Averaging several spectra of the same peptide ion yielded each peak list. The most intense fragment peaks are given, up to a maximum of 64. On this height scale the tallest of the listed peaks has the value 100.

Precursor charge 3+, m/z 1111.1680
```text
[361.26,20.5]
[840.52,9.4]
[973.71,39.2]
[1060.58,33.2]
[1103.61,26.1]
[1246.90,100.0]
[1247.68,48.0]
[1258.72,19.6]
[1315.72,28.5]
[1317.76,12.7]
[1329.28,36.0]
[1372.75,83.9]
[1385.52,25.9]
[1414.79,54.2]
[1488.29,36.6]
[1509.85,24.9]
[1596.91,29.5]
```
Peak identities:
y12: 1258.72
y13: 1315.72
y14: 1372.75
y15: 1509.85
y16: 1596.91
y19^2: 973.71
y24^2: 1246.90
y26^2: 1385.52
b8: 840.52
Sequence: SGNVFGN(deam)YFQVATYGESHGGGVGC(cam)VISGC(cam)PPR
Estimated confidence: 40%
Could also be: SGN(deam)VFGNYFQVATYGESHGGGVGC(cam)VISGC(cam)PPR (25%); SGNVFGNYFQ(deam)VATYGESHGGGVGC(cam)VISGC(cam)PPR (20%)

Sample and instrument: This sample is of Zea mays origin. The method of fragmentation was HCD. MS2 resolution: low (0.5 m/z tolerance).